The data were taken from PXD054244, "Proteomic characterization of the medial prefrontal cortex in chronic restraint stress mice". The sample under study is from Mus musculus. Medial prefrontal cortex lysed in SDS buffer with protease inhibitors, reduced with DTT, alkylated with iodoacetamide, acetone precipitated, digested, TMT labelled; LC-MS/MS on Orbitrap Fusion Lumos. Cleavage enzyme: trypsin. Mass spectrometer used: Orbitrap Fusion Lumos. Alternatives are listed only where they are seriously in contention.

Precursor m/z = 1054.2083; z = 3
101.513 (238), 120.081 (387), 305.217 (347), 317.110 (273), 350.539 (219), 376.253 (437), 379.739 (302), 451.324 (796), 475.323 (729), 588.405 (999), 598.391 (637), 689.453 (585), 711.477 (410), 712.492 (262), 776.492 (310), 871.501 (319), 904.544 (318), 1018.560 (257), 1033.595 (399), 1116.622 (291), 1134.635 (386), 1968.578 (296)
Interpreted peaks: 451.32 [y1 +K[TMTpro]], 598.39 [y2 +F], 711.48 [y3 +L], 871.50 [y4 +C[Carbamidomethyl]], 376.25 [b1 +[TMTpro]-A], 475.32 [b2 +V], 588.41 [b3 +L], 689.45 [b4 +T], 776.49 [b5 +S], 904.54 [b6 +Q], 1033.60 [b7 +E], 1134.64 [b8 +T], 1116.62 [b8-H2O], 317.11 [GGSD internal], 120.08 [immonium F], 305.22 [cleaved tag]
Possible identities:
1. [TMTpro]-AVLTSQETLFGGSDC[Carbamidomethyl]TGNFC[Carbamidomethyl]LFK[TMTpro], 0.99
Modifications: a TMTpro tag on the N-terminus, carbamidomethylation on C15, carbamidomethylation on C20 and a TMTpro tag on K23
Formula: C127[13C]14H220N30[15N]4O43S2
Monoisotopic mass: 3159.5866 Da
Error: +5.2 ppm
Explained intensity: 83%
Cleavages seen: 12 of 22
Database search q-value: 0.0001
Species: Mus musculus
Precursor neutral mass: 3159.603 Da
Order taken from the database: L9-F19